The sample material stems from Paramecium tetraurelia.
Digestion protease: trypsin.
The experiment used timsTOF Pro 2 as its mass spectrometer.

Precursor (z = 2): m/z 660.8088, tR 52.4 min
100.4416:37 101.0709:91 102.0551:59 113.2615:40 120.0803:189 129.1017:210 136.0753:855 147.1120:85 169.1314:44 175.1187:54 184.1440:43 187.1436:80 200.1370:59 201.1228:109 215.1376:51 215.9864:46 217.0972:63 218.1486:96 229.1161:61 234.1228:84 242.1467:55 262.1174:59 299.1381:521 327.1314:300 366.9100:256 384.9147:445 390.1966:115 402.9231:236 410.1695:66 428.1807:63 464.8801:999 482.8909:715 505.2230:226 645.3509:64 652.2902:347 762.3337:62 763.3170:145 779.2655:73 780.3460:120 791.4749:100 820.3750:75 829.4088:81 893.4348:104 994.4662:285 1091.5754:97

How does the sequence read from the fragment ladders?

The precursor has m/z 660.8088 and charge 2+, which gives a neutral mass of 1319.603 Da.

We read the y series from the C-terminus, starting from water plus a proton (19.018):
y1 147.1120: +128.0942 = K
y2 218.1486: +71.0366 = A
y4 390.1966: +172.0480 = a gap consistent with D + G
y5 505.2230: +115.0264 = D
y6 652.2902: +147.0672 = F
y7 780.3460: +128.0558 = Q
y8 893.4348: +113.0888 = L/I
Last y ion to whole peptide (MH+): 427.18 = residues left unassigned

The b series is read from the N-terminus and starts from a proton (1.007):
b2 327.1314: +326.1241 = a gap consistent with Y + Y
b3 428.1807: +101.0493 = T

The steps fix [gap 326.1241]TLQFD[gap 172.0480]AK, where a mass stands for residues that they leave open. Read L as L or I.

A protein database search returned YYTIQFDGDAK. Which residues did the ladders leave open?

The gap of 326.1241 is YY, calculated 326.127.
The gap of 172.0480 is GD, calculated 172.048.
Its calculated mass is 1319.603 Da, and the precursor gives 1319.603.

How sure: high
Fragment assignments: imm Y (136.08) | a2 (299.14) | y6 (652.29) | b2 (327.13) | y5 (505.22) | y1-H2O (129.10) | imm F (120.08) | y7-NH3 (763.32) | y7 (780.35) | y4 (390.20) | y2-NH3 (201.12) | y8 (893.43) | y2 (218.15) | imm Q (101.07) | y1 (147.11) | internal-TI-CO (187.14) | b3-H2O (410.17) | b3 (428.18) | y7-H2O (762.33) | y2-H2O (200.14) | internal-IQ (242.15) | internal-TI (215.14)